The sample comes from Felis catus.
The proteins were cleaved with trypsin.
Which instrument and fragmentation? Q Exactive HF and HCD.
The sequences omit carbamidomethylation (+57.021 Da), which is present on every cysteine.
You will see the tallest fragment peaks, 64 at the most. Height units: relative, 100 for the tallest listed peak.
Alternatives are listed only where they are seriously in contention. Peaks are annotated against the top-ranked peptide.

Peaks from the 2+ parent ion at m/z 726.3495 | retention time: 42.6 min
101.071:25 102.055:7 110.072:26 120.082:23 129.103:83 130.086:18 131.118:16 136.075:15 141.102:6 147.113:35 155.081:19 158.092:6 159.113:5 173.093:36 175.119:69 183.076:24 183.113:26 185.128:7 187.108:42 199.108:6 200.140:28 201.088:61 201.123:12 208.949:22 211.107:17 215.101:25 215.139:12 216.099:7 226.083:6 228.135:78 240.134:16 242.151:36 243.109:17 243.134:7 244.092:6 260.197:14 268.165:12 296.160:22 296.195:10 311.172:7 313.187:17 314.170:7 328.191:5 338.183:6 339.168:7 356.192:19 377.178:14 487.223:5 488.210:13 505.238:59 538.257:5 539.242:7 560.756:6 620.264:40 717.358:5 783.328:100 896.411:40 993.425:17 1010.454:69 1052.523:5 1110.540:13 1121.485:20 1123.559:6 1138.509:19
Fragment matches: 101.071 is immonium Q; 102.055 is a1; 136.075 is immonium Y; 158.092 is y1-NH3; 173.093 is a2; 175.119 is y1; 183.076 is b2-H2O; 185.128 is internal AL; 200.140 is internal NI-CO; 201.088 is b2; 216.099 is internal QS; 228.135 is internal NI; 242.151 is internal LQ; 243.109 is internal QN; 244.092 is internal DQ; 296.160 is b3-H2O; 313.187 is internal ALQ; 314.170 is b3; 356.192 is internal LQN; 377.178 is y3; 487.223 is y4-H2O; 488.210 is y4-NH3; 505.238 is y4; 538.257 is b5-H2O; 539.242 is b5-NH3; 560.756 is y9-H2O++; 620.264 is y5; 783.328 is y6; 896.411 is y7; 993.425 is y8-NH3; 1010.454 is y8; 1121.485 is y9-NH3; 1138.509 is y9
Possible identities:
1) EALQNIYDQSDR	very strong
Modified residues: none
Formula: C60H94N18O24
Explained intensity: 64%
Cleavages seen: 9 of 11
Protein match: Dihydropyrimidinase-related protein 2 (DPYSL2, A0ABI7XY36)
Residues: 110-121
Protein's organism: Felis catus